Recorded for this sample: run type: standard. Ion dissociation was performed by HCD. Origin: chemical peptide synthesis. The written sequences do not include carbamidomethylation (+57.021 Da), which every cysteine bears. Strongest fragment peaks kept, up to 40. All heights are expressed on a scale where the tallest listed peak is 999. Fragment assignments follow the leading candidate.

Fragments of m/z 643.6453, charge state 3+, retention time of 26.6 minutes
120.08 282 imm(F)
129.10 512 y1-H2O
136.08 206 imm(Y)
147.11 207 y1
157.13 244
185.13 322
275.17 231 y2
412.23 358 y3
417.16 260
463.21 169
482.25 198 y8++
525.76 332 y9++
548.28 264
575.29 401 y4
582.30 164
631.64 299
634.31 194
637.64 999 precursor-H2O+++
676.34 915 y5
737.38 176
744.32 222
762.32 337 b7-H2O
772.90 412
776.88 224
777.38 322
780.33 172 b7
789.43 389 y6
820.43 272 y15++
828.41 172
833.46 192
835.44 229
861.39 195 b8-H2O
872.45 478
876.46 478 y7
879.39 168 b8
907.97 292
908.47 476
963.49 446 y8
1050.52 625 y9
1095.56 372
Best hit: ECGKAFSVSSSLTYHQK, probability 99%
Calculated mass: 1927.9098 Da
Error: +2.2 ppm
Matched intensity: 58%
Cleavages seen: 11 of 16
Precursor neutral mass: 1927.914 Da
Order not shown by the fragments: E1-C2, G3-S7